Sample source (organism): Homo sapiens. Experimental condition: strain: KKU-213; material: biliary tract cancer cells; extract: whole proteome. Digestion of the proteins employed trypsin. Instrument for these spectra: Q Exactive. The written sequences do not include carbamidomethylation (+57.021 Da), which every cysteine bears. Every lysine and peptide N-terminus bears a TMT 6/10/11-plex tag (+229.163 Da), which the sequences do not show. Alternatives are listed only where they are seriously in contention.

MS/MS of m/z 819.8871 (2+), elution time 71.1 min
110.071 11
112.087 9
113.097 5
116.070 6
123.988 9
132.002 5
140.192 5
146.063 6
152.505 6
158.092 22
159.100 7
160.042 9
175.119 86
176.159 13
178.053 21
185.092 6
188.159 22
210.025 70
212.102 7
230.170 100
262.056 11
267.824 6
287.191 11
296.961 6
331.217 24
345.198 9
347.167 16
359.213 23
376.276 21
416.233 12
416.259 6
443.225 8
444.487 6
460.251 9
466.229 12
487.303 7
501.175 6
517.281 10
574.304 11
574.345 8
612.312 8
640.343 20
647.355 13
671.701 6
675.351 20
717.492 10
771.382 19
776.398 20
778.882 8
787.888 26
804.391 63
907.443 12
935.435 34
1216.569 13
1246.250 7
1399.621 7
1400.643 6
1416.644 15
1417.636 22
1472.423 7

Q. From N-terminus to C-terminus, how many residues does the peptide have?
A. Number of residues: 13.

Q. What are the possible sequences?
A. EGTGTEMPM(+15.99)IGDR [probable, 95%]; alternatively EGTGTEM(+15.99)PMIGDR [outside chance, 5%]
Positional isomers that this scan does not fully resolve.

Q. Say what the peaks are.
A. {"immonium R-NH3": 112.087, "y1-NH3": 158.092, "y1": 175.119, "tag ion": 230.170, "a1": 331.217, "y3": 347.167, "b1": 359.213, "b2": 416.233, "y4-NH3": 443.225, "y4": 460.251, "b3": 517.281, "b4": 574.304, "y6-CH4SO": 640.343, "a5": 647.355, "b5": 675.351, "y7-CH4SO": 771.382, "a6": 776.398, "p-CH4SO++": 787.888, "b6": 804.391, "a7": 907.443, "b7": 935.435, "y12-CH4SO": 1216.569}

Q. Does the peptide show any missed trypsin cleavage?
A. Zero.

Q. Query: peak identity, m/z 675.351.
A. Peak m/z 675.351 -> b5: the first 5 residues (EGTGT), charge 1+.

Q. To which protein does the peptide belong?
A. Peptidyl-prolyl cis-trans isomerase FKBP4 (FKBP4, Q02790), residues 40 to 52.